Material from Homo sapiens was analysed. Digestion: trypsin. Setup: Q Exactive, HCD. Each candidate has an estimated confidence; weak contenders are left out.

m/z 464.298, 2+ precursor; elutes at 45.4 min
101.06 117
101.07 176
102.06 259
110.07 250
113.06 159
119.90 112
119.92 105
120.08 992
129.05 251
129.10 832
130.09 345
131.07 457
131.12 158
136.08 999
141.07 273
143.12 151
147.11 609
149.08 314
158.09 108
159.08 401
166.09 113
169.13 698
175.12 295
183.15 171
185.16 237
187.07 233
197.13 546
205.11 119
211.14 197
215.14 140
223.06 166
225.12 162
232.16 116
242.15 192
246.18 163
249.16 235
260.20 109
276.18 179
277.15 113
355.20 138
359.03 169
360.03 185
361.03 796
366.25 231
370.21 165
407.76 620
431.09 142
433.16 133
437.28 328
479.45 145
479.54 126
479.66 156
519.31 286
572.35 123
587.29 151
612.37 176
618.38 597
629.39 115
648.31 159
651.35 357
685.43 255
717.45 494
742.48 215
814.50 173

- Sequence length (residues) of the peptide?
  Number of residues: 9.

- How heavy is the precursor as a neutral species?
  Take the m/z, subtract 1.00728, multiply what remains by 2, and you get 926.581 Da.

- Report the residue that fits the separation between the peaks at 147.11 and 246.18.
  A gap of 99.07 fits valine (V), residue mass 99.07.

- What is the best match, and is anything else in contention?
  LPVVSSVVK, 99%

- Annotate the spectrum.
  [(147.11, "y(1) +K"), (246.18, "y(2) +V"), (519.31, "y(5) +SSV"), (618.38, "y(6) +V"), (717.45, "y(7) +V"), (814.50, "y(8) +P"), (407.76, "y(8)^2"), (211.14, "b(2) +LP"), (129.10, "y(1)-H2O"), (130.09, "y(1)-NH3"), (183.15, "a(2)")]